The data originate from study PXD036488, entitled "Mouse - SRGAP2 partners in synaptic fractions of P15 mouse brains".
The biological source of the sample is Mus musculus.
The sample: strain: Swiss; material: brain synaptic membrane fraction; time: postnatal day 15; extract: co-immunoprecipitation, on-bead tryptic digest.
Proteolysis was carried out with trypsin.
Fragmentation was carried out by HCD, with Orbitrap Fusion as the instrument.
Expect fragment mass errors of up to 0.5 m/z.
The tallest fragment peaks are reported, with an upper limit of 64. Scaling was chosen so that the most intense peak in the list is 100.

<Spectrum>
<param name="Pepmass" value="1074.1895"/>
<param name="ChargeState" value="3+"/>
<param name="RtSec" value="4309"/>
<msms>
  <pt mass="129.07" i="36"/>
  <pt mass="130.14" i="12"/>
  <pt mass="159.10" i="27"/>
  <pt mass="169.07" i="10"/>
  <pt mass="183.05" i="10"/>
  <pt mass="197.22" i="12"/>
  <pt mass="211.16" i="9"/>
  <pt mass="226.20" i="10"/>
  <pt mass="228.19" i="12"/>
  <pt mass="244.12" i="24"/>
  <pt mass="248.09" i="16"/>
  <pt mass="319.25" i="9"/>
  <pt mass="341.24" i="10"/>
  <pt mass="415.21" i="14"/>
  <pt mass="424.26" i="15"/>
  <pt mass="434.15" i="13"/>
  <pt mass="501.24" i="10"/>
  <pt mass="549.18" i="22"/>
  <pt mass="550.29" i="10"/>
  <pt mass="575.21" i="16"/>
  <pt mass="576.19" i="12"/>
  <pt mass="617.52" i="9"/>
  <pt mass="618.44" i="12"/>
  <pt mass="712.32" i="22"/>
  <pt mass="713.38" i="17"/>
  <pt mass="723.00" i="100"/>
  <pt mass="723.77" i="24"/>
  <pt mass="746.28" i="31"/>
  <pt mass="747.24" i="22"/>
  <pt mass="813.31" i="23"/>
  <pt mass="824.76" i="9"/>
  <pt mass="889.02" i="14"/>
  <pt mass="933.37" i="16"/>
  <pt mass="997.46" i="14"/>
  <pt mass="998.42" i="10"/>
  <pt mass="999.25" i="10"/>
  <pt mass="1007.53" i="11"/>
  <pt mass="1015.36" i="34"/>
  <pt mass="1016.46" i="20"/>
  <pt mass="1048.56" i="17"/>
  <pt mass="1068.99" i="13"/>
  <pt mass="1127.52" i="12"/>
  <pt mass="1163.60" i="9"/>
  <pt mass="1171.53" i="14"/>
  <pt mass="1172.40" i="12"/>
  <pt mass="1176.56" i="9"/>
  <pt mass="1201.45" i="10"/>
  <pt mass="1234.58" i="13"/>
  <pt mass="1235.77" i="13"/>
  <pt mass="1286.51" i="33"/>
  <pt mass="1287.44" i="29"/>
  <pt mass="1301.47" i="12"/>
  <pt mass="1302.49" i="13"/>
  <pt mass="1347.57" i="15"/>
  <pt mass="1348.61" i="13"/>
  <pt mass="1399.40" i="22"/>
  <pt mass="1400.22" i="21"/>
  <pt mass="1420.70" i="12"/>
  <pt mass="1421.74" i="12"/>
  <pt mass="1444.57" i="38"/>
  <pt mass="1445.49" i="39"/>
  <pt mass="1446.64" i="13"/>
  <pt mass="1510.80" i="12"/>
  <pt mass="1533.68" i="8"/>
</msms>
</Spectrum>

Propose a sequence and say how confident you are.
KVPVPEGLDLDAWINEPPSDSESEDEKPK (0.99)

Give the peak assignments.
y1-H2O at 129.07, imm W at 159.10, b2-NH3 at 211.16, y2-H2O at 226.20, b2 at 228.19, y2 at 244.12, b4 at 424.26, y4 at 501.24, y13++ at 723.00, b15++ at 824.76, b16++ at 889.02, y25+++ at 933.37, b10 at 1048.56, b11 at 1163.60, y21++ at 1201.45, b12 at 1234.58, y23++ at 1286.51, y12 at 1347.57, y12 isotope at 1348.61, y25++ at 1399.40, b13 at 1420.70, b13 isotope at 1421.74, y13 at 1444.57, y13 isotope at 1445.49, b14 at 1533.68

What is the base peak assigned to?
You are looking at y13++ at m/z 723.00, which corresponds to the last 13 residues (PPSDSESEDEKPK), charge 2+.

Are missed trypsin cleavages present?
Yes; the enzyme missed 1, after K1.

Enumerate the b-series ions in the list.
b2, b4, b10, b11, b12, b13, b14, b15 and b16.